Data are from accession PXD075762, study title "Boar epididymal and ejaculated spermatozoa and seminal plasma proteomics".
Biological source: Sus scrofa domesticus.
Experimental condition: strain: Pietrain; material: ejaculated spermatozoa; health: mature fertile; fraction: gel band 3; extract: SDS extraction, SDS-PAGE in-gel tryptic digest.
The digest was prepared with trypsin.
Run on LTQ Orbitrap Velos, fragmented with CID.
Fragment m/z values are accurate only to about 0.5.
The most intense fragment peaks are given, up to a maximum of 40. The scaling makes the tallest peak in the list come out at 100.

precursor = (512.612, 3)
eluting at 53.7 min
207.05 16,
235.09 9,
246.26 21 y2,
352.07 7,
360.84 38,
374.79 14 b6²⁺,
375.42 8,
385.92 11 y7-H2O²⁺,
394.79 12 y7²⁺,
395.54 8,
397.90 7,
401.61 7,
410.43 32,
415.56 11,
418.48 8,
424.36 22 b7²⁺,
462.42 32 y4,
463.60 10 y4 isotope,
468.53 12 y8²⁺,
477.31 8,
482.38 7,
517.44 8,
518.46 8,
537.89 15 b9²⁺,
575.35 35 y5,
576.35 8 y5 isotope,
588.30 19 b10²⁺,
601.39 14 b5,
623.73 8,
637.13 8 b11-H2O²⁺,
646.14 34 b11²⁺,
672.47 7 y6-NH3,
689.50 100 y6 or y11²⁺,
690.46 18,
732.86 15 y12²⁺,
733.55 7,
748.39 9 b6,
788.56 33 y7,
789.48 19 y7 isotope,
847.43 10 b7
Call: ASKQWFVNITDVK
Match confidence: near certain, 99%
Theoretical neutral mass: 1534.8144 Da | Explained intensity: 68% | Cleavages seen: 8 of 12 | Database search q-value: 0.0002 | Source protein: Isoleucine--tRNA ligase, mitochondrial (IARS2, A0A0B8RZH4) | Residues: 405-417 | Neutral mass: 1534.814 Da